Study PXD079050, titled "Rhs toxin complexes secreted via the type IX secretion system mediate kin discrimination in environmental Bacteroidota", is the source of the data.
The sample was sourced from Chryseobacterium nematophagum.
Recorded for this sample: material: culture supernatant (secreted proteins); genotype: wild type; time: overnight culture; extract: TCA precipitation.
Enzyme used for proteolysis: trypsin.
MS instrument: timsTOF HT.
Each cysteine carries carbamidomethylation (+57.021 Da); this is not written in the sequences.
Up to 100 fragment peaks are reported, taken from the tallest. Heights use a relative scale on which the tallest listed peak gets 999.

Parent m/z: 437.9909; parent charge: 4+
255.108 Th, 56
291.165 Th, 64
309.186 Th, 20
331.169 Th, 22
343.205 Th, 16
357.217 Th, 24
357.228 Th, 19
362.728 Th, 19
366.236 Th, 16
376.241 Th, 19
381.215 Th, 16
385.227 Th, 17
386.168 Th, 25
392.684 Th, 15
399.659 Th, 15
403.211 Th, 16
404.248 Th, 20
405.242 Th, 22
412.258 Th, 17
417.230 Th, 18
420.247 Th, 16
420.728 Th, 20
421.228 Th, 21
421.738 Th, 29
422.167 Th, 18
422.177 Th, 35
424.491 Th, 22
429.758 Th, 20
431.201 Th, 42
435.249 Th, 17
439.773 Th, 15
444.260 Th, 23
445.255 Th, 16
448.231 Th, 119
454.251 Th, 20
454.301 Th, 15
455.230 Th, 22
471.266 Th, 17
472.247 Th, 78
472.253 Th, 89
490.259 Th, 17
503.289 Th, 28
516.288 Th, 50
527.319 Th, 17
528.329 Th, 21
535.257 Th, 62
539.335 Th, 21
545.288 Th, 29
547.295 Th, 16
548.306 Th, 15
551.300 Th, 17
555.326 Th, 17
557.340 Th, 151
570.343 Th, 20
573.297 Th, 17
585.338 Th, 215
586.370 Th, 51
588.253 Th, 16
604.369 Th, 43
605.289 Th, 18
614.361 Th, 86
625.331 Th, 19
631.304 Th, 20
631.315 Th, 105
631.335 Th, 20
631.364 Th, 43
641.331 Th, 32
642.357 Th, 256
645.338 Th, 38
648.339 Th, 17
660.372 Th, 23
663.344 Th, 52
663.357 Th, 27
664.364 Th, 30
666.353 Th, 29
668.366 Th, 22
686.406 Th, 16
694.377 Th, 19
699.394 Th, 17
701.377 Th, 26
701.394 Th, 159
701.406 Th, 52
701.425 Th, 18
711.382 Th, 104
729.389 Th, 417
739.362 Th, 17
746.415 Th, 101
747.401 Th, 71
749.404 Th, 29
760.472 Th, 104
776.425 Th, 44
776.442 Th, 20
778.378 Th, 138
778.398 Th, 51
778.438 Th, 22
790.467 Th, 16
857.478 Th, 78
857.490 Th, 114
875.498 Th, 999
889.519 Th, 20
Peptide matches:
1. VHPNPVTDILKIDCK, probability 0.90
PTMs: only the fixed ones | Formula: C77H129N21O23S | Precursor error: +3.1 ppm | Backbone bonds with an ion: 7 of 14 | Protein: T9SS C-terminal target domain-containing protein (D1632_11970, A0A3M7L6I6) | Protein positions: 371-385 | Taxon: Chryseobacterium nematophagum | Measured neutral mass: 1747.934 Da | Residues whose order the peaks leave open: V1-N4, V6-D8, D13-K15
Labelled peaks: 422.167 y3 | 431.201 b4-NH3 | 445.255 y7++ | 448.231 b4 | 535.257 y4 | 545.288 b5 | 642.357 y11-H2O++ | 645.338 y5-H2O | 663.344 y5 | 776.425 y6 | 889.519 y7